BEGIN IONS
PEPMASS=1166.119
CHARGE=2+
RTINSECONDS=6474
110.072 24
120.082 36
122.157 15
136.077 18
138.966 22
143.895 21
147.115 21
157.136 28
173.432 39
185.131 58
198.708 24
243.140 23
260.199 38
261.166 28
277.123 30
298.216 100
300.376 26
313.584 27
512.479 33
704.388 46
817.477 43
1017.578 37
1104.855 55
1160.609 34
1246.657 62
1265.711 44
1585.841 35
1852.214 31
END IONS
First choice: AIIFEDGPELNDSIIEDSLIK
Estimated probability: 90%
Calculated mass: 2330.1893 Da | Share of listed intensity explained: 50% | Backbone bonds with an ion: 9 of 20 | Observed mass: 2330.223 Da | Stretches of unproven order: A1-I2, F4-G7, P8-L10, N11-D12, S13-I14, E16-L19
Ion assignments: imm(F) at 120.082, y1 at 147.115, a2 at 157.136, b2 at 185.131, y2 at 260.199, b3 at 298.216, y6 at 704.388, y7 at 817.477, y9 at 1017.578, y11 at 1246.657, y14 at 1585.841

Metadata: Cleaved with trypsin. Fragmentation by HCD; spectra measured on Orbitrap Fusion.